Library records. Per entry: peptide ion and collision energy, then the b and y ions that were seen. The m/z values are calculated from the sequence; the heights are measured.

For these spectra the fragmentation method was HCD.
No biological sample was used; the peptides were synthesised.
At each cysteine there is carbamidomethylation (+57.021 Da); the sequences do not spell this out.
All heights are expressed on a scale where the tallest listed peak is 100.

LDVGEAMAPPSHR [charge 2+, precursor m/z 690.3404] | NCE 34
593.32; 100 <y5>
664.35; 44 <y6>
866.43; 41 <y8>
795.39; 40 <y7>
1052.49; 38 <y10>
229.12; 19 <b2>
175.12; 16 <y1>
995.47; 10 <y9>
496.26; 10 <y4>
576.28; 7 <y11++>
1151.56; 6 <y11>
1266.59; 4 <y12>
585.29; 3 <b6>
328.19; 3 <b3>
514.25; 3 <b5>
526.75; 2 <y10++>

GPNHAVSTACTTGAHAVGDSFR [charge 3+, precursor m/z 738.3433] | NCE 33
751.37; 100 <y7>
888.43; 70 <y8>
680.34; 60 <y6>
409.22; 60 <y3>
1016.49; 53 <y10>
477.22; 53 <b5>
819.37; 52 <y16++>
444.72; 50 <y8++>
868.90; 48 <y17++>
581.27; 47 <y5>
576.29; 38 <b6>
904.42; 32 <y18++>
1117.54; 29 <y11>
175.12; 26 <y1>
406.18; 25 <b4>
1218.59; 22 <y12>
1378.62; 22 <y13>
1325.59; 20 <b14>
959.47; 19 <y9>
559.27; 16 <y11++>
731.83; 14 <b15++>
689.81; 14 <y13++>
508.75; 13 <y10++>
609.80; 12 <y12++>
725.33; 12 <y14++>
835.41; 11 <b9>
972.95; 11 <y19++>
775.85; 11 <y15++>
663.32; 10 <b7>
767.35; 9 <b16++>
995.44; 9 <b10>
1637.73; 8 <y16>
1449.65; 8 <y14>
155.08; 8 <b2>
902.91; 8 <b19++>
1550.70; 7 <y15>
1096.48; 7 <b11>
418.21; 6 <b9++>
1029.97; 6 <y20++>
322.19; 4 <y2>

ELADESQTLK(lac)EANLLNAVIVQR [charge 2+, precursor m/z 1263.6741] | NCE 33
1339.77; 100 <y12>
1539.89; 83 <y13>
1210.73; 76 <y11>
515.33; 70 <y4>
1139.69; 68 <y10>
175.12; 65 <y1>
402.25; 63 <y3>
799.48; 49 <y7>
1754.02; 44 <y15>
303.18; 39 <y2>
912.56; 39 <y8>
1652.97; 30 <y14>
1025.65; 30 <y9>
614.40; 30 <y5>
685.44; 23 <y6>
243.13; 18 <b2>
874.38; 13 <b8>
558.24; 12 <b5>
1969.11; 10 <y17>

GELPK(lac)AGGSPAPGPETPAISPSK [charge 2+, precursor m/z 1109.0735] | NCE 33
1180.62; 100 <y12>
1348.71; 70 <y14>
699.40; 63 <y7>
418.23; 50 <y4>
331.20; 39 <y3>
1549.79; 27 <y17>
959.50; 21 <y20++>
1620.82; 20 <y18>
1026.55; 20 <y10>
869.44; 15 <b9>
800.45; 14 <y8>
1492.76; 11 <y16>
234.14; 11 <y2>
668.36; 10 <b6>
187.07; 9 <b2>
300.16; 9 <b3>
1037.53; 8 <b11>
147.11; 8 <y1>
597.32; 7 <b5>

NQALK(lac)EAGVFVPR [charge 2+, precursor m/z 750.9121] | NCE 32
243.11; 100 <b2>
314.15; 98 <b3>
874.48; 78 <y8>
272.17; 65 <y2>
1074.59; 62 <y9>
1258.72; 46 <y11>
745.44; 42 <y7>
1187.68; 42 <y10>
674.40; 39 <y6>
518.31; 27 <y4>
371.24; 19 <y3>
427.23; 15 <b4>
175.12; 10 <y1>
617.38; 8 <y5>
627.35; 7 <b5>
884.45; 6 <b8>
756.39; 4 <b6>
537.80; 3 <y9++>
983.52; 3 <b9>
827.43; 2 <b7>
594.34; 2 <y10++>
1229.65; 1 <b11>
492.26; 1 <b9++>
693.89; 1 <y12++>

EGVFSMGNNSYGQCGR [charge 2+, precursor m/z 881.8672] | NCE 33
1112.45; 100 <y10>
1330.53; 68 <y12>
1243.49; 47 <y11>
1243.50; 47 <b12>
577.25; 37 <y5>
827.35; 33 <y7>
187.07; 32 <b2>
1477.59; 26 <y13>
941.39; 26 <y8>
286.14; 25 <b3>
740.31; 24 <y6>
1055.43; 23 <y9>
392.17; 17 <y3>
175.12; 15 <y1>
520.23; 7 <y4>
520.24; 7 <b5>
232.14; 7 <y2>

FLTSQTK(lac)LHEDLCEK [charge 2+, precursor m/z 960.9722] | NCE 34
261.16; 100 <b2>
147.11; 37 <y1>
362.21; 32 <b3>
276.16; 26 <y2>

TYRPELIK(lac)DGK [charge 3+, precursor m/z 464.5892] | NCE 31
147.11; 100 <y1>
204.13; 54 <y2>
519.28; 42 <y4>
564.32; 39 <y9++>
319.16; 32 <y3>
645.86; 30 <y10++>
632.36; 29 <y5>
760.40; 28 <b6>
647.31; 28 <b5>
421.22; 19 <b3>
265.12; 9 <b2>
316.68; 8 <y5++>
745.45; 7 <y6>
971.54; 6 <y8>
874.49; 5 <y7>
324.16; 4 <b5++>
873.48; 1 <b7>
437.25; 1 <b7++>
518.27; 1 <b4>

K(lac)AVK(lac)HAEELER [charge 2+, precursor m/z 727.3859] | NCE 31
883.43; 100 <y7>
371.23; 70 <b3>
272.16; 60 <b2>
746.37; 54 <y6>
1083.54; 50 <y8>
175.12; 45 <y1>
542.28; 29 <y8++>
1182.61; 28 <y9>
591.81; 27 <y9++>
675.33; 23 <y5>
442.22; 20 <y7++>
571.34; 18 <b4>
627.33; 18 <y10++>
417.25; 17 <y3>
546.29; 16 <y4>
708.40; 15 <b5>
1253.65; 10 <y10>
779.44; 7 <b6>
908.48; 7 <b7>
1279.65; 6 <b10>
1037.53; 5 <b8>
304.16; 4 <y2>
1150.61; 3 <b9>
519.27; 3 <b8++>
575.81; 1 <b9++>